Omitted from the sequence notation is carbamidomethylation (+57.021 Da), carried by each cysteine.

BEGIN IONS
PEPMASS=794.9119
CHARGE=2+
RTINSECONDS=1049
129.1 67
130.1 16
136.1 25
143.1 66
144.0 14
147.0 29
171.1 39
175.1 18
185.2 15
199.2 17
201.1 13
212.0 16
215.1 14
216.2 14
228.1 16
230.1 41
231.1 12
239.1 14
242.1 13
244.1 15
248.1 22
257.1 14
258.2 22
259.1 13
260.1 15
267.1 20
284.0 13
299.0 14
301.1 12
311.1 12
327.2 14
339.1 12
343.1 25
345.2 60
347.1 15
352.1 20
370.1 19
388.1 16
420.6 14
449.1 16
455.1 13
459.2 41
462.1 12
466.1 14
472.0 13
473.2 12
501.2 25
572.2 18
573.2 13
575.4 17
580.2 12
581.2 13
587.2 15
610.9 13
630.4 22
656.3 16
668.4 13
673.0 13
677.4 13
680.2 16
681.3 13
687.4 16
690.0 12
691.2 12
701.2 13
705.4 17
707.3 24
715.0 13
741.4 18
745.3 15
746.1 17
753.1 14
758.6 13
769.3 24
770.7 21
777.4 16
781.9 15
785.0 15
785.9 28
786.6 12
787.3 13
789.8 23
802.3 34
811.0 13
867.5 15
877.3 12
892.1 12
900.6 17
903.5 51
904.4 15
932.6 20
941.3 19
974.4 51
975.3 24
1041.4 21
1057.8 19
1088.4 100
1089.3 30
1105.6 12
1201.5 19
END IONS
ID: ASTQLNATTELNPTK
Reliability: 99%
Also possible: none found
Modifications: none
Intensity explained: 37%
Bonds covered: 12 of 14
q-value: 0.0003
Observed mass: 1587.809 Da
Peak labels: y1-18 (129.1), y1 (147.0), b3-18 (242.1), y2 (248.1), b3 (260.1), y3 (345.2), b4-18 (370.1), b4 (388.1), y4 (459.2), b5 (501.2), y5 (572.2), a6 (587.2), y6 (701.2), b8-18 (769.3), parent-18^2 (785.9), b8 (787.3), y7 (802.3), y8 (903.5), y8 13C (904.4), y9 (974.4), y9 13C (975.3), y10 (1088.4), y10 13C (1089.3), y11 (1201.5)

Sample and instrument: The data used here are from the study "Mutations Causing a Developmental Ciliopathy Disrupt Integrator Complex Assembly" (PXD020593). The study's record names Drosophila melanogaster and Homo sapiens. Digested with trypsin. Source instrument: Orbitrap Fusion. The fragment scans are low resolution (about ±0.5 m/z).